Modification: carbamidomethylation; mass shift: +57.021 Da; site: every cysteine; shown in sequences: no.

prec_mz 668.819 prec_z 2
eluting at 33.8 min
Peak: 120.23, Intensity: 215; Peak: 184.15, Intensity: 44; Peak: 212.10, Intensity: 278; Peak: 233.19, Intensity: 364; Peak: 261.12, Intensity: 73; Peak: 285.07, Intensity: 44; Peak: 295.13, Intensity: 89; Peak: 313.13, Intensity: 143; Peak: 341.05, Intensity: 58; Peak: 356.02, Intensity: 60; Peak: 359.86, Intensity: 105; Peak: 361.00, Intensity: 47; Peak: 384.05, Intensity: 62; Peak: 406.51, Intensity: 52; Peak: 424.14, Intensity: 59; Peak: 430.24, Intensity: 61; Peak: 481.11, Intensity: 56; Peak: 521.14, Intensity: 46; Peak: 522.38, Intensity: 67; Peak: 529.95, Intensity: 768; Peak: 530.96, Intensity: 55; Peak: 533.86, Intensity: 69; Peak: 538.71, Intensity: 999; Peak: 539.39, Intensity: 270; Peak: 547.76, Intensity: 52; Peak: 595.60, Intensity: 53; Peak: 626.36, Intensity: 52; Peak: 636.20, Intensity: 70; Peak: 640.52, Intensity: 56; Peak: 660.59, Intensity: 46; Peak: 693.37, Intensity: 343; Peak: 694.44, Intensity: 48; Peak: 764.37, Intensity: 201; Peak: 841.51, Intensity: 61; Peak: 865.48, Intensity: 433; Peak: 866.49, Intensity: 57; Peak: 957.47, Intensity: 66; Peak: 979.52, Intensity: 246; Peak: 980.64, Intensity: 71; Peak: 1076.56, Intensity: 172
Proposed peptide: FLPNTAGCETAR [99%]
Elemental formula: C56H89N17O19S
Calculated mass: 1335.6241 Da
Share of listed intensity explained: 65%
Backbone bonds with an ion: 7 of 11
Source protein: Multifunctional fusion protein (thiG, A0A2N9AY95)
Measured neutral mass: 1335.623 Da
Order not fixed by the main ion series: C8-R12
Interpreted peaks:
ion	m/z
y5	636.20
y6	693.37
y7	764.37
y8	865.48
y9	979.52
y10	1076.56
y10++	538.71
y11++	595.60
b2	261.12
y10-H2O++	529.95
b6-H2O	626.36
a2	233.19
y6 isotope	694.44
y8 isotope	866.49
y9 isotope	980.64

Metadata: Sample from Methylorubrum extorquens PA1. Experimental condition: strain: PA1; material: bacterial cells. Cleaved with trypsin. Acquisition details: instrument Orbitrap Fusion, fragmentation HCD. Expect fragment mass errors of up to 0.5 m/z.